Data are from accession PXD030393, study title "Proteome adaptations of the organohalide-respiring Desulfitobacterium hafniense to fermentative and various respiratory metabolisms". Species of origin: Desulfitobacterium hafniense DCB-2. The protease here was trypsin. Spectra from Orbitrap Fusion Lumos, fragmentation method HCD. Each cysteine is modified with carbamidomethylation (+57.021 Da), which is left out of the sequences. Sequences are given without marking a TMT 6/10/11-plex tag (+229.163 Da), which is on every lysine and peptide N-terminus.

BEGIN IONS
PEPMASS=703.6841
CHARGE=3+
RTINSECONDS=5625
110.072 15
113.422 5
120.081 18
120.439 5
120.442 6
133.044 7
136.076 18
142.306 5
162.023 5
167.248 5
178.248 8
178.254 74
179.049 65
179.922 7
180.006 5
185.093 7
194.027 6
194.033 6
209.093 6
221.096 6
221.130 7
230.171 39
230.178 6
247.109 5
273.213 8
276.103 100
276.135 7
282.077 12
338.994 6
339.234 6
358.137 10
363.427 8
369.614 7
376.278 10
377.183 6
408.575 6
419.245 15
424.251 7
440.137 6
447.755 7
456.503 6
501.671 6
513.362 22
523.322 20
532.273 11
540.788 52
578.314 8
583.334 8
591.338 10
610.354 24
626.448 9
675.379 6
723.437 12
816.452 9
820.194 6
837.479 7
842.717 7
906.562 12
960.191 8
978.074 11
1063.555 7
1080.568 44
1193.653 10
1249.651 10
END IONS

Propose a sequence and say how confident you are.
HGVSINGADIYTTFQPC
ID confidence: 99%

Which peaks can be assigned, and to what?
110.07 is H immonium, 120.08 is F immonium, 133.04 is C(cam) immonium, 136.08 is Y immonium, 179.05 is y1+, 230.17 is tag ion, 276.10 is y2+, 276.14 is internal FQ, 339.23 is a1+, 358.14 is internal NGAD, 377.18 is internal TFQ, 419.25 is b6++, 424.25 is b2+, 447.76 is b7++, 523.32 is b3+, 532.27 is b9-NH3++, 540.79 is b9++, 610.35 is b4+, 723.44 is b5+, 837.48 is b6+, 1080.57 is b9+, 1193.65 is b10+

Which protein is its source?
CMP/dCMP deaminase zinc-binding (Dhaf_4824, B8FZ67), residues 93 to 109.

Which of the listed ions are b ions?
b2, b3, b4, b5, b6, b7, b9 and b10.

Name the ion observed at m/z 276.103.
The peak at m/z 276.103 comes from y2+, that is, the last 2 residues (PC), charge 1+.